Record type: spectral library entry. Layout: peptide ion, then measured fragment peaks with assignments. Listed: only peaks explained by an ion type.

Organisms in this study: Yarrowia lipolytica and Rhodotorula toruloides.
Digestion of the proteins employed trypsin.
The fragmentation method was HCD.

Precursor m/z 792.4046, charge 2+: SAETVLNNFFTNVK
129.102	11	y1-H2O
130.086	14	y1-NH3
131.081	60	a2
147.112	33	y1
159.076	77	b2
246.181	20	y2
288.119	55	b3
360.224	30	y3
371.156	100	b4-H2O
389.167	57	b4
460.241	18	a5
461.269	50	y4
470.225	86	b5-H2O
488.235	31	b5
583.309	15	b6-H2O
608.340	36	y5
755.406	21	y6
869.450	27	y7
966.461	13	y8-NH3
983.493	59	y8
1079.544	12	y9-NH3
1096.575	71	y9
1195.635	12	y10
ID confidence: firm, 99%

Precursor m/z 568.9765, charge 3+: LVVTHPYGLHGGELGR
110.071	31	H immonium
136.075	32	Y immonium
175.119	7	y1
185.165	70	a2
195.087	5	HG internal
213.160	42	b2
235.118	7	HP internal
239.114	15	TH internal
312.229	22	b3
320.173	8	VTH-H2O internal
338.183	13	VTH internal
345.227	5	y3
363.189	20	y7++
431.228	4	PYGL internal
448.242	7	y9++
465.238	12	y13+++
498.261	25	y14+++
529.773	8	y10++
531.286	21	y5
562.970	5	precursor-H2O+++
578.300	100	y11++
588.311	42	y6
637.825	23	y12-H2O++
646.829	27	y12++
697.353	27	y13++
725.368	22	y7
746.881	65	y14++
867.467	6	b8
895.473	15	y9
980.552	10	b9
1058.537	11	y10
1155.590	62	y11
ID confidence: firm, 99%

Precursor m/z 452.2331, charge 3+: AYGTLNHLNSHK
110.071	10	H immonium
129.102	7	y1-H2O
130.086	3	y1-NH3
136.076	87	Y immonium
147.113	8	y1
207.113	88	a2
221.093	2	YG internal
225.098	2	SH internal
228.134	3	LN internal
235.108	10	b2
252.109	2	NH internal
284.171	3	y2
322.139	2	YGT internal
359.190	2	y6-H2O++
365.193	3	LNH internal
368.197	5	y6++
371.205	4	y3
416.708	2	y7-NH3++
425.221	8	y7++
428.556	2	y11+++
473.248	2	y8-NH3++
479.236	2	NHLN internal
481.761	13	y8++
485.244	8	y4
532.286	12	y9++
551.791	43	y10-H2O++
552.284	13	y10-NH3++
560.797	100	y10++
580.319	2	y5-H2O
598.330	12	y5
633.322	8	y11-H2O++
633.814	5	y11-NH3++
642.328	22	y11++
717.374	2	y6-H2O
735.388	17	y6
831.425	3	y7-H2O
832.398	3	y7-NH3
849.430	13	y7
962.505	4	y8
ID confidence: firm, 99%